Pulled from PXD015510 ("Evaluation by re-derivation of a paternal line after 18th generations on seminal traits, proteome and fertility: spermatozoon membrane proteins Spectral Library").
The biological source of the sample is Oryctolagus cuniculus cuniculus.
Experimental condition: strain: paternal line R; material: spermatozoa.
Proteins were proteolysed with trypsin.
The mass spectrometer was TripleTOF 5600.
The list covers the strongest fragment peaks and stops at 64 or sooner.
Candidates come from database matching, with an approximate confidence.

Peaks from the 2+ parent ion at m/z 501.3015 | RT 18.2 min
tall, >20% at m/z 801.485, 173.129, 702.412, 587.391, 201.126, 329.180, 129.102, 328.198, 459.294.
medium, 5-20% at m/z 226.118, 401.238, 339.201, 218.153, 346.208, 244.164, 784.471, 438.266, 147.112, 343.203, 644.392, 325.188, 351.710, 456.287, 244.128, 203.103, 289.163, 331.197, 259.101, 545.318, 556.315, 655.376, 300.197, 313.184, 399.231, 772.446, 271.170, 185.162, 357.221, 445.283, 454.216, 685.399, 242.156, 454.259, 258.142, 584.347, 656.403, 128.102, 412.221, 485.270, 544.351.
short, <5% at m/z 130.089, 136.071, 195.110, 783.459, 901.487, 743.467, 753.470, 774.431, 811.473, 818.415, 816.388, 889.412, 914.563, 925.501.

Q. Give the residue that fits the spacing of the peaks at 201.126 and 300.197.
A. Gap of 99.071 observed, consistent with residue mass 99.068 for valine (V).

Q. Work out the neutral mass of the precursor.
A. Applying (m/z − 1.00728) × 2 yields 1000.588 Da.

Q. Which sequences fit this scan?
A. SIVDKIQAK (99%)

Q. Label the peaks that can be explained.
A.
m/z 147.112: y1 +K
m/z 218.153: y2 +A
m/z 346.208: y3 +Q
m/z 459.294: y4 +I
m/z 587.391: y5 +K
m/z 702.412: y6 +D
m/z 351.710: y6(2+)
m/z 801.485: y7 +V
m/z 401.238: y7(2+)
m/z 914.563: y8 +I
m/z 201.126: b2 +SI
m/z 300.197: b3 +V
m/z 656.403: b6 +DKI
m/z 784.471: b7 +Q
m/z 129.102: y1-H2O
m/z 130.089: y1-NH3
m/z 328.198: y3-H2O
m/z 329.180: y3-NH3
m/z 685.399: y6-NH3
m/z 343.203: y6-NH3(2+)
m/z 783.459: y7-H2O
m/z 173.129: a2
m/z 244.128: internal-DK
m/z 485.270: internal-DKIQ

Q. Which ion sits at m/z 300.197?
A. m/z: 300.197 | Ion: b3 | Description: the first 3 residues (SIV), charge 1+

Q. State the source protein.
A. Reticulon (RTN3, G1TII2), residues 959 to 967.

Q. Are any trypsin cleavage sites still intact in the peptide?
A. 1, namely after K5.

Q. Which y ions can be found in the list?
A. y1, y2, y3, y4, y5, y6, y7 and y8.